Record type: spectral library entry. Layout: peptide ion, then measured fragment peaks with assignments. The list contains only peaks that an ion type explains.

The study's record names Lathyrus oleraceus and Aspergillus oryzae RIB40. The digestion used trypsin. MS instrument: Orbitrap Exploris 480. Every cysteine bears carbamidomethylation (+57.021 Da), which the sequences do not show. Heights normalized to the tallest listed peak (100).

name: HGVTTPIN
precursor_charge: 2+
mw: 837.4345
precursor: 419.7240
mz_array: [133.0609, 496.2514, 478.2393, 183.1496, 294.1570, 195.0878, 377.1962, 706.3914, 211.1438, 343.2001, 288.1493, 395.2069]
intensity_array: [100, 60, 47, 14, 13, 11, 9, 9, 8, 6, 5, 5]
ann: ["y1+", "b5+", "b5-H2O+", "int. PI-CO", "b3+", "b2+", "b4-H2O+", "b7+", "int. PI", "y3+", "b6-H2O++", "b4+"]
Estimated confidence: 95%

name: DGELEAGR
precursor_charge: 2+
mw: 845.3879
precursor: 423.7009
mz_array: [432.2199, 545.3047, 303.1787, 175.1192, 173.0569, 302.0987, 187.0727, 145.0609]
intensity_array: [100, 69, 43, 35, 34, 30, 25, 21]
ann: ["y4+", "y5+", "y3+", "y1+", "b2+", "b3+", "int. GE", "a2+"]
Estimated confidence: 99%